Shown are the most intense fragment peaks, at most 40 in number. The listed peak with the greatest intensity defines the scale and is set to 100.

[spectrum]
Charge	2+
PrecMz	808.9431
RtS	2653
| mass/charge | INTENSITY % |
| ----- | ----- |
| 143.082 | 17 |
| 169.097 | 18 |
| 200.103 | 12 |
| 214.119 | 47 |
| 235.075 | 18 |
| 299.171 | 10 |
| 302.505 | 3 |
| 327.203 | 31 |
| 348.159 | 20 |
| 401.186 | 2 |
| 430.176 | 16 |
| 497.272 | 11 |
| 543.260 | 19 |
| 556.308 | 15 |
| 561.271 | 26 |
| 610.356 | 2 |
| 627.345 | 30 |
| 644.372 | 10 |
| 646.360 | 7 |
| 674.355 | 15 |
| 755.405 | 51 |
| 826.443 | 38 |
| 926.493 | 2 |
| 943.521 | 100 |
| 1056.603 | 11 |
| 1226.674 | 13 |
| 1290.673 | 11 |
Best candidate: AAALSM[Oxidation]IPTKTGAAQAV
Confidence in the match: fairly confident
Modifications: oxidation on M6
Molecular formula: C69H121N19O23S
Precursor error: +7.0 ppm
Bond coverage: 5 of 16
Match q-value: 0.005
Termini: one end was not made by the enzyme
Peak identities:
- y10, 943.52
- b3, 214.12
- b4, 327.20
- b6, 561.27
- internal LSM[Oxidation], 348.16
- b6-H2O, 543.26
- internal SM[Oxidation], 235.08
- b2, 143.08
- b7, 674.36
- internal PTKTGA, 556.31
- y13-CH4SO, 1226.67
- internal AQ, 200.10
- y11, 1056.60
- b6-CH4SO, 497.27
- y13, 1290.67
- y3-H2O, 299.17
- a7, 646.36
- y10-NH3, 926.49
- b7-CH4SO, 610.36

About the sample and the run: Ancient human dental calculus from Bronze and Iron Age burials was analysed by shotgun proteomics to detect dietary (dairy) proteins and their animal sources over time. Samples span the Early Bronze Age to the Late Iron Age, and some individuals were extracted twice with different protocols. Dental calculus demineralised in 0.5 M EDTA, reduced, alkylated, trypsin digested via FASP (Z samples) or SP3 (DA samples), C18 StageTip clean-up; nanoLC C18 HSS T3, data-dependent HCD top-12 on Q Exactive or Q Exactive HF. The sample: organism: Homo sapiens; material: dental calculus (ancient). The proteins had been digested by trypsin. Data acquired on Q Exactive HF.